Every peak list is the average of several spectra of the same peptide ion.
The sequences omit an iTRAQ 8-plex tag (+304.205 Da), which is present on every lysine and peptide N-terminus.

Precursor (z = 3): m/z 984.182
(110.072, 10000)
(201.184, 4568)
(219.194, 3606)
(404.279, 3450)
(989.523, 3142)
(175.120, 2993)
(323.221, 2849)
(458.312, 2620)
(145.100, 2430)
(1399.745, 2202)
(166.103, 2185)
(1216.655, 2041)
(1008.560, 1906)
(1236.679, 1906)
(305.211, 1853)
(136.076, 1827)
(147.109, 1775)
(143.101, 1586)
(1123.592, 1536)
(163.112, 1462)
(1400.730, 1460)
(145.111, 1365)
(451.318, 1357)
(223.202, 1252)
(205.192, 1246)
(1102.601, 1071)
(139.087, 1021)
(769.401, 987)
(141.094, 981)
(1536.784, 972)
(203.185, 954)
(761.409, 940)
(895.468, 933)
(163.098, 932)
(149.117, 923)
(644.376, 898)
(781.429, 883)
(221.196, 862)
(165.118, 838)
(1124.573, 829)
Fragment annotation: y1 +R 175.120, y4 +IVA 458.312, y6 +AD 644.376, y7 +H 781.429, y8 +N 895.468, y9 +I 1008.560, y10 +D 1123.592, y11 +L 1236.679, y12 +Y 1399.745, y13 +H 1536.784, b1 +V 404.279, b4 +NEN 761.409, b6 +LD 989.523, b7 +I 1102.601, b8 +N 1216.655, imm(H) 110.072, imm(Y) 136.076, cleaved tag 305.211, y12 isotope 1400.730
Interpretation: VNENLDINPTHYLDINHADIVAR
Probability: 99%
Modifications: only the fixed ones | Formula: C122[13C]7H204N37[15N]O41 | Theoretical neutral mass: 2949.5251 Da | Matched intensity: 56% | Backbone bonds with an ion: 15 of 22 | Species: Escherichia coli

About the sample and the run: Sample organism: Escherichia coli. Which fragmentation method? HCD.